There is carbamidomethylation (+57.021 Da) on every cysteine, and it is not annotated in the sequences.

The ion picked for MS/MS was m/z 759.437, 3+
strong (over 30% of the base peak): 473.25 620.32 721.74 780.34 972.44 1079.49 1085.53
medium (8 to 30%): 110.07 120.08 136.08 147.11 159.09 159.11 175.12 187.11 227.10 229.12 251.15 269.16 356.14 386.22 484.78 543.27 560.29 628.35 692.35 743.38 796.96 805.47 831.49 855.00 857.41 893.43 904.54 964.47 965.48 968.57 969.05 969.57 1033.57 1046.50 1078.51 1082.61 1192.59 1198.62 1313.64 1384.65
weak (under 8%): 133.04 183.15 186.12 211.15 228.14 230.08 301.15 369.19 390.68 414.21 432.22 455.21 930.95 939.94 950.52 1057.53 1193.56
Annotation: 721.74 (y20^3) | 855.00 (y16^2) | 110.07 (imm. H) | 968.57 (y9) | 147.11 (y1) | 831.49 (y8) | 969.05 (y18^2) | 796.96 (y15-NH3^2) | 1033.57 (y19^2) | 904.54 (y17^2) | 805.47 (y15^2) | 484.78 (y9^2) | 183.15 (a2) | 211.15 (b2) | 950.52 (y9-H2O)
Likeliest peptide: LPEEVVQSSILLHSNLASLVK [good, 90%]
Modifications: none | Chemical formula: C102H174N26O32 | Matched intensity: 19% | Cleavages seen: 9 of 20 | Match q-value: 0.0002
Likely co-fragmented peptide: HLYTLDGGDIINALCFSPNR, charge 3, m/z 759.38; its peaks: 175.12 (y1) | 251.15 (b2) | 386.22 (y3) | 414.21 (b3) | 473.25 (y4) | 620.32 (y5) | 628.35 (b5) | 743.38 (b6) | 780.34 (y6) | 857.41 (b8) | 893.43 (y7) | 964.47 (y8) | 972.44 (b9) | 1078.51 (y9) | 1085.53 (b10)

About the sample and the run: Source organism: Mus musculus. The sample: material: primary myoblasts; genotype: floxed control (Tnf flox); time: 2 days differentiation; extract: nuclear protein fraction. The protease here was trypsin. Setup: Orbitrap Exploris 480, HCD.